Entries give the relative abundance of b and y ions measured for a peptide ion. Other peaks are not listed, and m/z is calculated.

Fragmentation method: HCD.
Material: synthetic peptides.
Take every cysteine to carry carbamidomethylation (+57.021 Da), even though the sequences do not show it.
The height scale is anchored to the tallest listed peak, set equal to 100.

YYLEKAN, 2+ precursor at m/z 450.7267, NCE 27
737.38 (33) "y6"
574.32 (100) "y5"
461.24 (26) "y4"
440.22 (2) "b3"
369.20 (5) "y6(2+)"
332.19 (26) "y3"
327.13 (25) "b2"
133.06 (3) "y1"

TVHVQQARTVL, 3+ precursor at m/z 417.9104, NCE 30
914.54 (7) "y8"
815.47 (10) "y7"
687.41 (28) "y6"
565.31 (18) "b5"
560.81 (15) "b10(2+)"
559.36 (51) "y5"
526.30 (19) "y9(2+)"
511.28 (83) "b9(2+)"
488.32 (26) "y4"
460.76 (61) "b8(2+)"
437.25 (20) "b4"
347.19 (4) "b6(2+)"
338.18 (73) "b3"
283.16 (11) "b5(2+)"
201.12 (16) "b2"
132.10 (100) "y1"

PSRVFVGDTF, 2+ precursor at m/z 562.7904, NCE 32
1027.52 (6) "y9"
959.49 (19) "b9"
940.49 (2) "y8"
858.45 (100) "b8"
784.39 (1) "y7"
743.42 (22) "b7"
686.40 (32) "b6"
587.33 (31) "b5"
538.25 (1) "y5"
480.25 (7) "b9(2+)"
440.26 (6) "b4"
429.73 (32) "b8(2+)"
372.21 (2) "b7(2+)"
343.70 (6) "b6(2+)"
341.19 (9) "b3"
294.17 (7) "b5(2+)"
267.13 (29) "y2"
166.09 (65) "y1"

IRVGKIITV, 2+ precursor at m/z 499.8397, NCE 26
881.59 (3) "b8"
780.55 (100) "b7"
729.49 (4) "y7"
667.46 (45) "b6"
630.42 (2) "y6"
554.38 (19) "b5"
443.30 (3) "y8(2+)"
441.30 (58) "b8(2+)"
426.28 (2) "b4"
390.78 (46) "b7(2+)"
369.26 (2) "b3"
334.23 (11) "b6(2+)"
332.22 (9) "y3"
270.19 (7) "b2"
219.13 (97) "y2"
118.09 (3) "y1"

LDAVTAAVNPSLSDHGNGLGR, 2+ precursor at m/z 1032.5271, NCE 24
1665.83 (8) "y17"
1564.78 (11) "y16"
1493.75 (24) "y15"
1491.74 (5) "b15"
1422.71 (30) "y14"
1354.68 (4) "b14"
1323.64 (86) "y13"
1209.60 (100) "y12"
1112.54 (6) "y11"
1025.51 (5) "y10"
918.47 (30) "y19(2+)"
912.43 (15) "y9"
882.95 (9) "y18(2+)"
855.46 (19) "b9"
833.42 (20) "y17(2+)"
825.40 (4) "y8"
782.89 (9) "y16(2+)"
747.38 (6) "y15(2+)"
741.41 (26) "b8"
711.86 (6) "y14(2+)"
710.37 (25) "y7"
662.32 (5) "y13(2+)"
642.35 (28) "b7"
605.30 (6) "y12(2+)"
573.31 (12) "y6"
571.31 (16) "b6"
500.27 (5) "b5"
300.16 (13) "b3"
232.14 (5) "y2"

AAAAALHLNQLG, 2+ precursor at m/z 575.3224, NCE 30
1007.56 (19) "y10"
961.52 (100) "b10"
936.53 (14) "y9"
865.49 (15) "y8"
833.46 (43) "b9"
794.45 (8) "y7"
719.42 (18) "b8"
681.37 (11) "y6"
606.34 (28) "b7"
537.81 (8) "b11(2+)"
481.26 (49) "b10(2+)"
469.28 (6) "b6"
417.24 (14) "b9(2+)"
356.19 (18) "b5"
317.18 (5) "y3"
285.16 (30) "b4"
214.12 (63) "b3"
189.12 (40) "y2"
143.08 (81) "b2"

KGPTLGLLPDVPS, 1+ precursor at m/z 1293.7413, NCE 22
1188.70 (2) "b12"
1165.65 (12) "y12"
1108.62 (3) "y11"
1091.65 (89) "b11"
992.58 (44) "b10"
910.52 (2) "y9"
877.55 (2) "b9"
780.50 (100) "b8"
667.41 (12) "b7"
627.33 (2) "y6"
514.25 (1) "y5"
497.31 (5) "b5"

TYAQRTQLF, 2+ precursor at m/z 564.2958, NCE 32
1026.54 (5) "y8"
962.51 (7) "b8"
863.47 (100) "y7"
849.42 (25) "b7"
792.44 (20) "y6"
721.36 (4) "b6"
664.38 (8) "y5"
620.32 (5) "b5"
481.76 (1) "b8(2+)"
425.21 (2) "b7(2+)"
336.16 (4) "b3"
279.17 (8) "y2"
265.12 (21) "b2"
166.09 (14) "y1"

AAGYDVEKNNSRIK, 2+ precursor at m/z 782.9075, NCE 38
1422.73 (11) "y12"
1365.71 (4) "y11"
1202.65 (53) "y10"
1087.62 (50) "y9"
988.55 (100) "y8"
859.51 (83) "y7"
747.39 (16) "y13(2+)"
731.42 (90) "y6"
711.87 (18) "y12(2+)"
709.85 (2) "b13(2+)"
706.30 (3) "b7"
683.36 (11) "y11(2+)"
653.31 (6) "b12(2+)"
617.37 (27) "y5"
601.83 (13) "y10(2+)"
577.26 (3) "b6"
544.31 (16) "y9(2+)"
503.33 (19) "y4"
494.78 (9) "y8(2+)"
478.19 (22) "b5"
430.26 (13) "y7(2+)"
416.30 (8) "y3"
363.17 (7) "b4"
260.20 (6) "y2"
200.10 (53) "b3"
147.11 (5) "y1"
143.08 (44) "b2"

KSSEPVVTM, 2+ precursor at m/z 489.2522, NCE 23
828.45 (39) "b8"
727.40 (100) "b7"
628.33 (24) "b6"
546.30 (5) "y5"
529.26 (1) "b5"
432.21 (6) "b4"
414.73 (18) "b8(2+)"
364.20 (5) "b7(2+)"
350.17 (5) "y3"
314.67 (2) "b6(2+)"
251.11 (79) "y2"
150.06 (32) "y1"

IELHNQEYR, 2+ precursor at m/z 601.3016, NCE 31
1088.51 (10) "y8"
959.47 (39) "y7"
864.42 (11) "b7"
846.39 (58) "y6"
735.38 (3) "b6"
709.33 (91) "y5"
607.32 (6) "b5"
595.28 (24) "y4"
544.76 (40) "y8(2+)"
493.28 (11) "b4"
480.24 (73) "y7(2+)"
467.22 (10) "y3"
423.70 (100) "y6(2+)"
356.22 (4) "b3"
338.18 (38) "y2"
243.13 (53) "b2"
175.12 (17) "y1"

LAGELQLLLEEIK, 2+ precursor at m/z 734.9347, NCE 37
1355.78 (6) "y12"
1284.74 (16) "y11"
1227.72 (2) "y10"
1098.68 (21) "y9"
985.59 (26) "y8"
857.53 (53) "y7"
838.50 (4) "b8"
744.45 (50) "y6"
725.42 (7) "b7"
631.37 (57) "y5"
612.34 (12) "b6"
518.28 (44) "y4"
484.28 (17) "b5"
389.24 (21) "y3"
371.19 (45) "b4"
260.20 (38) "y2"
242.15 (100) "b3"
185.13 (73) "b2"
147.11 (26) "y1"

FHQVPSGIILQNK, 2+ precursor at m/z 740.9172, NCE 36
1196.70 (2) "y11"
1068.64 (6) "y10"
979.54 (3) "b9"
969.57 (33) "y9"
872.52 (3) "y8"
866.45 (6) "b8"
785.49 (3) "y7"
753.37 (2) "b7"
667.38 (2) "y12(2+)"
615.38 (8) "y5"
512.26 (13) "b4"
502.30 (19) "y4"
413.19 (74) "b3"
389.21 (8) "y3"
285.13 (100) "b2"
261.16 (17) "y2"
147.11 (6) "y1"

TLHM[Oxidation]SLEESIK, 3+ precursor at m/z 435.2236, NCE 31
952.47 (8) "y8"
828.39 (4) "b7"
805.43 (11) "y7"
718.40 (9) "y6"
699.35 (8) "b6"
605.31 (100) "y5"
601.81 (10) "y10(2+)"
586.27 (48) "b5"
579.28 (8) "b10(2+)"
545.27 (22) "y9(2+)"
499.23 (13) "b4"
476.27 (52) "y4"
359.70 (1) "y6(2+)"
352.20 (26) "b3"
347.23 (42) "y3"
293.64 (10) "b5(2+)"
260.20 (21) "y2"
250.12 (2) "b4(2+)"
215.14 (8) "b2"
147.11 (54) "y1"